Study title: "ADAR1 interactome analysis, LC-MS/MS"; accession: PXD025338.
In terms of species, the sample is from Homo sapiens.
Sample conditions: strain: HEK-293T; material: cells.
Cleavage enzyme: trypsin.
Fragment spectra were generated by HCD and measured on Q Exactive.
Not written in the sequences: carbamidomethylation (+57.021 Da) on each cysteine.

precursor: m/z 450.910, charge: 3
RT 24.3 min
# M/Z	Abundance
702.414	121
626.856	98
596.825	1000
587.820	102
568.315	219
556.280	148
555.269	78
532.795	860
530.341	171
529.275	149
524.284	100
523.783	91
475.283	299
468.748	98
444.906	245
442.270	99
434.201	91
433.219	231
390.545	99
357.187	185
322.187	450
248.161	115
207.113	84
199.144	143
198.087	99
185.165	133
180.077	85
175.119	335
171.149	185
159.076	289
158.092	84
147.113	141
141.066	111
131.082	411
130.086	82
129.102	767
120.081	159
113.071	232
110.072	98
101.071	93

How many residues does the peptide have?
It contains 13 residues.

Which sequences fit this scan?
1) GTGAN(deam)GSFKLNRK (99%)

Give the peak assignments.
147.113 [y1] | 530.341 [y4] | 475.283 [y8++] | 532.795 [y9++] | 568.315 [y10++] | 596.825 [y11++] | 159.076 [b2] | 129.102 [y1-H2O] | 130.086 [y1-NH3] | 524.284 [y9-NH3++] | 587.820 [y11-H2O++] | 141.066 [b2-H2O] | 198.087 [b3-H2O] | 131.082 [a2] | 444.906 [prec-H2O+++] | 120.081 [immonium F]

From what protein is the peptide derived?
Histone H1.10 (H1-10, Q92522), residues 107 to 119.

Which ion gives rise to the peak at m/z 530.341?
The identity of the m/z 530.341 peak is y4: the last 4 residues (LNRK), charge 1+.